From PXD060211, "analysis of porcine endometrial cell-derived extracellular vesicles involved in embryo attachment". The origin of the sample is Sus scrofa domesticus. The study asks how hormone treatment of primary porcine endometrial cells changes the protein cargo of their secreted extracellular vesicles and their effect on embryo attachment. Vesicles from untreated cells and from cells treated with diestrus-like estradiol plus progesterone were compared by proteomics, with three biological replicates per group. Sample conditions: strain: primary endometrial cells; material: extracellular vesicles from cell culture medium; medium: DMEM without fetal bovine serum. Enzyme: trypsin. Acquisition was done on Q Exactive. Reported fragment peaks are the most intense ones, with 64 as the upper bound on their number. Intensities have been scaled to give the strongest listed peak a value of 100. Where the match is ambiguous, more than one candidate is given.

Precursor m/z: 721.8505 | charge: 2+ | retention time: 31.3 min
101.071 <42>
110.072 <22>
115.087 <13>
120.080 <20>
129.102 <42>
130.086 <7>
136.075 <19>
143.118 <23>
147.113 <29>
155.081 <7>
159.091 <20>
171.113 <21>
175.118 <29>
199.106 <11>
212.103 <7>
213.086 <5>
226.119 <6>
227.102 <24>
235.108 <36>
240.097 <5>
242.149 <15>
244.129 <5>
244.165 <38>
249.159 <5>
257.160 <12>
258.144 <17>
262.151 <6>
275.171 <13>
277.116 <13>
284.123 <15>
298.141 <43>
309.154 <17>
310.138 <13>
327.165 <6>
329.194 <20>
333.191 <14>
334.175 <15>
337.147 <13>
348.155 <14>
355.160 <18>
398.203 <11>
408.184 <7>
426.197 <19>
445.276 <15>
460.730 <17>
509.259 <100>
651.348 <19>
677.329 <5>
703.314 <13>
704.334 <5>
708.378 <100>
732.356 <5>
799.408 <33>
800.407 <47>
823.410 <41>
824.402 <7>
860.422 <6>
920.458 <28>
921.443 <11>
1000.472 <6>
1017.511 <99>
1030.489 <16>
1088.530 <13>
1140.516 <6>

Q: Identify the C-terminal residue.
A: Arginine [R].

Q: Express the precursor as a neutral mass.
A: First m/z − 1.00728, then × 2: 1441.686 Da.

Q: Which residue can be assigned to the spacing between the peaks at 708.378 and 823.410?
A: Taking the difference yields 115.032, in agreement with asparagine (N) with deamidation, residue mass 115.027.

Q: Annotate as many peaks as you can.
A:
y1 +R 175.12
y3 +PG 329.19
y6 +PPQ 651.35
y7 +G 708.38
y8 +N(+0.98) 823.41
y9 +P 920.46
y9^2 460.73
y10 +P 1017.51
y10^2 509.26
y11 +A 1088.53
b3 +AGP 226.12
b4 +E 355.16
b5 +A 426.20
y10-17 1000.47
y14-18^2 677.33
b4-18 337.15
b5-18 408.18
a2 101.07
a4 327.17
a5 398.20
int GP 155.08
int PE-28 199.11
int PN(+0.98) 213.09
int PE 227.10
int GPE 284.12
int PEA 298.14
int PPN(+0.98) 310.14

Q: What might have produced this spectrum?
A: AGPEAPPN(+0.98)GPPQPGR
Confidence: 0.90